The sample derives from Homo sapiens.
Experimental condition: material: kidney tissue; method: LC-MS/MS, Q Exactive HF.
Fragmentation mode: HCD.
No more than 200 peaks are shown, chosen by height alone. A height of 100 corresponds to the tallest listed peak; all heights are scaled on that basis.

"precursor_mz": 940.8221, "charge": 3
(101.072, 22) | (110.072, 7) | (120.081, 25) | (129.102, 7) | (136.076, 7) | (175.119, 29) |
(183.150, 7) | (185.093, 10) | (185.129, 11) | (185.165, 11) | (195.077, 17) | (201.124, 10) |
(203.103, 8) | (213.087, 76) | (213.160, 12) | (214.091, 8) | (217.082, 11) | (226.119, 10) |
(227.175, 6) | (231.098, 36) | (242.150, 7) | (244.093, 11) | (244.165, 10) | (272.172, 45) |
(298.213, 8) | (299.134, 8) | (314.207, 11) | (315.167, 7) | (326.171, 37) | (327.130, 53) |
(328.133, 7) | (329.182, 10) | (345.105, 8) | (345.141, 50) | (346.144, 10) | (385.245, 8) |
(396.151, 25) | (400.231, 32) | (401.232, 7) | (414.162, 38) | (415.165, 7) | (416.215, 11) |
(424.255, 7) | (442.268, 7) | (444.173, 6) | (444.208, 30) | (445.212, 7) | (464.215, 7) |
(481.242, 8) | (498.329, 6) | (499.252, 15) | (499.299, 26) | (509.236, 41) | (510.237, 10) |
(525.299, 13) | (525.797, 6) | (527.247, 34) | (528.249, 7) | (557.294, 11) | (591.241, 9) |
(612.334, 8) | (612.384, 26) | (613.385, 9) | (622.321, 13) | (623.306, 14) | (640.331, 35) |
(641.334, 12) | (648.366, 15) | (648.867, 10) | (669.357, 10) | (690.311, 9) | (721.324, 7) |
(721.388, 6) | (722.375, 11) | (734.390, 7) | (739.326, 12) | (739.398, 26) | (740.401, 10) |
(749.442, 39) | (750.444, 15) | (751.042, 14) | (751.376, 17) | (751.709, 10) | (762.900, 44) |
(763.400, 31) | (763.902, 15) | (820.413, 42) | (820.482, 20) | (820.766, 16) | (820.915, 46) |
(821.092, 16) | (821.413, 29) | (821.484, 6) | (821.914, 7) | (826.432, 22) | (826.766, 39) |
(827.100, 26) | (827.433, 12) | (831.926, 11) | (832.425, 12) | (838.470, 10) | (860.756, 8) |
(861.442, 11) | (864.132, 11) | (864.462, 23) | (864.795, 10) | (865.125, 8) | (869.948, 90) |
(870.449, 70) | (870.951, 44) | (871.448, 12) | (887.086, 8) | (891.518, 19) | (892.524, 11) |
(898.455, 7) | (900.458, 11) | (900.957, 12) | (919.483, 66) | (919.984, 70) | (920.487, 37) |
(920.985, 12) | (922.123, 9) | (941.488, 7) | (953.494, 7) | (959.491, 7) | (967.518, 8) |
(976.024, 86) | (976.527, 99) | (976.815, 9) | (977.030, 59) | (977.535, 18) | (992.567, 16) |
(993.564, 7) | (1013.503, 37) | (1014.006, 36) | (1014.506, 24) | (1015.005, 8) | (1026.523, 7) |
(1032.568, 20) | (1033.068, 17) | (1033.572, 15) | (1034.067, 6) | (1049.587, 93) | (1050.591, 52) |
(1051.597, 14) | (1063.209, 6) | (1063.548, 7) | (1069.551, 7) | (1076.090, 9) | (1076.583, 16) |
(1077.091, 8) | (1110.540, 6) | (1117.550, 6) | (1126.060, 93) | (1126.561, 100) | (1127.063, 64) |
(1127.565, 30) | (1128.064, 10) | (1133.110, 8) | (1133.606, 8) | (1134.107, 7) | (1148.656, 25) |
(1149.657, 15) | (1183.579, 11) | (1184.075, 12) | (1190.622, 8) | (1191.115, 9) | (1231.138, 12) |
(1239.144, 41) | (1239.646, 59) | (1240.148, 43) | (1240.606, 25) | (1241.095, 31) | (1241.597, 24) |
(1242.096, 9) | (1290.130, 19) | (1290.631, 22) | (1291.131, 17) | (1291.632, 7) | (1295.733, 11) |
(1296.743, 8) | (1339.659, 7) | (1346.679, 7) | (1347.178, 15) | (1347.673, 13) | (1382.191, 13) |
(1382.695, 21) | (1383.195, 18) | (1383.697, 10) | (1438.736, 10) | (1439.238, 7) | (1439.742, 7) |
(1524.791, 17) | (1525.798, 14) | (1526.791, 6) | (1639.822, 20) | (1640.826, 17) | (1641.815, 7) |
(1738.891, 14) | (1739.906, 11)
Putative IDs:
1) ETLPDNSILVVDGGDFVGTAAHLVQPR (confidence 0.99)
Formula: C124H198N34O41; Bonds covered: 24 of 26; Species: Homo sapiens
Peak labels:
  175.119 y1 +R
  272.172 y2 +P
  400.231 y3 +Q
  499.299 y4 +V
  612.384 y5 +L
  749.442 y6 +H
  820.482 y7 +A
  891.518 y8 +A
  992.567 y9 +T
  1049.587 y10 +G
  525.299 y10++
  1148.656 y11 +V
  1295.733 y12 +F
  648.366 y12++
  734.390 y14++ +GD
  1524.791 y15 +G
  762.900 y15++
  1639.822 y16 +D
  820.413 y16++
  1738.891 y17 +V
  869.948 y17++
  919.483 y18++ +V
  976.024 y19++ +L
  1032.568 y20++ +I
  1076.090 y21++ +S
  1133.110 y22++ +N
  1190.622 y23++ +D
  1239.144 y24++ +P
  826.432 y24+++
  864.132 y25+++ +L
  231.098 b2 +ET
  861.442 y17-NH3++
  967.518 y19-NH3++
  213.087 b2-H2O
  326.171 b3-H2O
  739.326 b7-H2O
  203.103 a2
  185.165 LV-CO internal
  201.124 SI internal
  213.160 LV internal
  226.119 QP internal
  227.175 IL internal
  314.207 SIL internal
  315.167 NSI internal
  327.130 PDN internal
  329.182 VGTA internal
  345.105 DGGD internal
  414.162 PDNS internal
  527.247 PDNSI internal
  640.331 PDNSIL internal
  101.072 imm(Q)
  110.072 imm(H)
  120.081 imm(F)
  214.091 b2-H2O isotope
  328.133 PDN internal isotope
  401.232 y3 isotope
  415.165 PDNS internal isotope
  525.797 y10++ isotope
  528.249 PDNSI internal isotope
  613.385 y5 isotope
  641.334 PDNSIL internal isotope
  648.867 y12++ isotope
  750.444 y6 isotope
  763.400 y15++ isotope
  763.902 y15++ 2nd isotope
  820.915 y16++ isotope
  821.413 y16++ 2nd isotope
  821.914 y16++ 3rd isotope
  826.766 y24+++ isotope
  827.100 y24+++ 2nd isotope
  827.433 y24+++ 3rd isotope
  864.462 y25+++ isotope
  864.795 y25+++ 2nd isotope
  865.125 y25+++ 3rd isotope
  870.449 y17++ isotope
  870.951 y17++ 2nd isotope
  871.448 y17++ 3rd isotope
  892.524 y8 isotope
  919.984 y18++ isotope
  920.487 y18++ 2nd isotope
  920.985 y18++ 3rd isotope
  976.527 y19++ isotope
  977.030 y19++ 2nd isotope
  977.535 y19++ 3rd isotope
  993.564 y9 isotope
  1033.068 y20++ isotope
  1033.572 y20++ 2nd isotope
  1034.067 y20++ 3rd isotope
  1050.591 y10 isotope
  1051.597 y10 2nd isotope
  1076.583 y21++ isotope
  1077.091 y21++ 2nd isotope
  1133.606 y22++ isotope
  1134.107 y22++ 2nd isotope
  1149.657 y11 isotope
  1191.115 y23++ isotope
  1239.646 y24++ isotope
  1240.148 y24++ 2nd isotope
  1296.743 y12 isotope
  1525.798 y15 isotope
  1526.791 y15 2nd isotope
  1640.826 y16 isotope
  1739.906 y17 isotope